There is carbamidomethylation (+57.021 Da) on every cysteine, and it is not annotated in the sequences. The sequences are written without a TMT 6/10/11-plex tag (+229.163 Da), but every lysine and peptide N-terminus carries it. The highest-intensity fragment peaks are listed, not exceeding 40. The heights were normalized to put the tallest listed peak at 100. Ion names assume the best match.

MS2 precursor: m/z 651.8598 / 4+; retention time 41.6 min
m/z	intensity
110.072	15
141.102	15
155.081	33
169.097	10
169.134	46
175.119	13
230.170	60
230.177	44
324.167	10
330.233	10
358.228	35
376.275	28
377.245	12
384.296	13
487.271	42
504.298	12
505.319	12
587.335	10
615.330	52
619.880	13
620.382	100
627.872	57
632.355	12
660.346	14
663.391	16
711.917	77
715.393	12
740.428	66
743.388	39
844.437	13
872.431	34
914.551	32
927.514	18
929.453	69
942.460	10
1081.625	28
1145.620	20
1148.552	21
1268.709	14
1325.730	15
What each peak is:
- 376.28: y1 +K
- 505.32: y2 +E
- 914.55: y6
- 627.87: y9^2 +PSR
- 663.39: y10^2 +A
- 711.92: y11^2 +P
- 740.43: y12^2 +G
- 358.23: b1 +Q
- 487.27: b2 +E
- 615.33: b3 +Q
- 743.39: b4 +Q
- 872.43: b5 +E
- 929.45: b6 +G
- 330.23: a1
- 587.34: a3
- 715.39: a4
- 844.44: a5
- 141.10: internal-PA-28
- 155.08: internal-GP
- 169.10: internal-PA
- 230.17: cleaved tag
Interpretation: QEQQEGPVGPAPSRPALQEK (99%)
Mods: only the fixed ones
Error: +1.1 ppm
Intensity explained: 63%
Backbone bonds with an ion: 13 of 19

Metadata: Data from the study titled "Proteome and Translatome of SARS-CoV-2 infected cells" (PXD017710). Sample organism: Homo sapiens. Cleaved with trypsin. The instrument was Q Exactive HF, and the fragmentation method was HCD.